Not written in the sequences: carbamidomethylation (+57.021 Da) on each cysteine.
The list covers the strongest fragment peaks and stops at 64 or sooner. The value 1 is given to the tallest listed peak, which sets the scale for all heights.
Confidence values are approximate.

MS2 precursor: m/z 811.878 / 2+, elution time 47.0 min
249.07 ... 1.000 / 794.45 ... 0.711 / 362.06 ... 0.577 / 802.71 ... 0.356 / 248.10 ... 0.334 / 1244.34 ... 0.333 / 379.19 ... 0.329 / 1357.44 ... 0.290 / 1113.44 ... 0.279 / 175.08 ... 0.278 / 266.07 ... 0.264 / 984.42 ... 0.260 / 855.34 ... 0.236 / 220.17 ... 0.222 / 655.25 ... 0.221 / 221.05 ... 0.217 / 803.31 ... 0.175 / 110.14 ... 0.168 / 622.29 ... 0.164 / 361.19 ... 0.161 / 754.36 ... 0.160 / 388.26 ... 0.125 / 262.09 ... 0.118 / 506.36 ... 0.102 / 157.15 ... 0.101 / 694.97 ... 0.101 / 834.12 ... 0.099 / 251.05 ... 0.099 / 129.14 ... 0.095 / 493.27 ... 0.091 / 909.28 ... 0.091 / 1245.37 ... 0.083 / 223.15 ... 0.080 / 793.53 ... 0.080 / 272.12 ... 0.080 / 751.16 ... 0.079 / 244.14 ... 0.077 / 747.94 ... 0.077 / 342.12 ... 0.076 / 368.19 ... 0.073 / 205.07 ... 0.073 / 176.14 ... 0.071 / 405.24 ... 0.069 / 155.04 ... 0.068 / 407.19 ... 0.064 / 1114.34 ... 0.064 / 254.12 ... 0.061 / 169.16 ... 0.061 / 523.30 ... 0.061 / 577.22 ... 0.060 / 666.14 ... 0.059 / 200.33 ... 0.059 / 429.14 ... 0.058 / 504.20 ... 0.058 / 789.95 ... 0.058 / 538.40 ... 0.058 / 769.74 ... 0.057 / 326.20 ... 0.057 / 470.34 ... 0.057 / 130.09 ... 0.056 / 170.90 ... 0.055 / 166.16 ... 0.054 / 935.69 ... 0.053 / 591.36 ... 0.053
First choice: QHLMEETVSYTER (0.99)
Mods: none | Calculated monoisotopic mass: 1621.7406 Da | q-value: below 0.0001 | Neutral mass: 1621.741 Da | Order not shown by the fragments: S9-Y10, T11-E12
Explained peaks: 110.14 imm H | 157.15 y1-18 | 175.08 y1 | 248.10 b2-18 | 249.07 b2-17 | 266.07 b2 | 361.19 b3-18 | 362.06 b3-17 | 379.19 b3 | 405.24 y3 | 493.27 b4-17 | 622.29 b5-17 | 655.25 y5 | 747.94 y12^2 | 754.36 y6 | 802.71 p-18^2 | 855.34 y7 | 984.42 y8 | 1113.44 y9 | 1114.34 y9 isotope | 1244.34 y10 | 1245.37 y10 isotope | 1357.44 y11

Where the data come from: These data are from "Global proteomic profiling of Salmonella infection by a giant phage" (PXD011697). Derived from Salmonella phage SPN3US. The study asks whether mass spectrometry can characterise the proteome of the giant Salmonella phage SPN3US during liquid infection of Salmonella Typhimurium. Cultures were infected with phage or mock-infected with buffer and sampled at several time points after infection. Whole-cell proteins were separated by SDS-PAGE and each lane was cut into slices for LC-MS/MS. Experimental condition: material: cells; medium: M9CA medium with glucose. Enzymatic digestion was performed using trypsin. Analysis was carried out on Orbitrap Fusion Lumos. Fragment m/z values are accurate only to about 0.5.